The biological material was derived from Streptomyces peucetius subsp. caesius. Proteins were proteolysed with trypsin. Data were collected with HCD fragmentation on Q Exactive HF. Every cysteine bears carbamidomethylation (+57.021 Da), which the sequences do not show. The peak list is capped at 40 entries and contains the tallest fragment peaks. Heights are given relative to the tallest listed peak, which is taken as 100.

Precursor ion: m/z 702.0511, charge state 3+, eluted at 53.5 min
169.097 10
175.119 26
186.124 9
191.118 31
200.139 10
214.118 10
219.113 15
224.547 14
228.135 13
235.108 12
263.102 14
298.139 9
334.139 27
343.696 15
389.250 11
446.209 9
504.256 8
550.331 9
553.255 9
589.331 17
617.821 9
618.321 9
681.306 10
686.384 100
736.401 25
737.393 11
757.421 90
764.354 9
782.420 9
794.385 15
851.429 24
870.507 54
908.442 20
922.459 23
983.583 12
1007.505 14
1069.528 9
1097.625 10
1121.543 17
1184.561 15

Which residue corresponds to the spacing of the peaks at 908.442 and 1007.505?
The gap amounts to 99.063; the matching residue is valine (V) at residue mass 99.068.

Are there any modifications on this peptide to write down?
No, there is none to report.

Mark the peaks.
175.119 → y1 +R
389.250 → y3 +LT
589.331 → y5 +AE
686.384 → y6 +P
343.696 → y6(2+)
757.421 → y7 +A
870.507 → y8 +I
983.583 → y9 +L
1097.625 → y10 +N
553.255 → b4
681.306 → b5 +Q
794.385 → b6 +L
908.442 → b7 +N
1007.505 → b8 +V
504.256 → b8(2+)
1121.543 → b9 +N
617.821 → b10(2+) +L
186.124 → y3-H2O(2+)
446.209 → b7-NH3(2+)
169.097 → internal-AP
200.139 → internal-LN-CO
214.118 → internal-NV
228.135 → internal-LN
298.139 → internal-PAE
618.321 → b10(2+) 13C

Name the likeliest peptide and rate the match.
TWHQQLNVNLIAPAELTR
Probability: 0.99

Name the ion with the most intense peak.
Ion: y6. m/z: 686.384. Corresponds to the last 6 residues (PAELTR), charge 1+.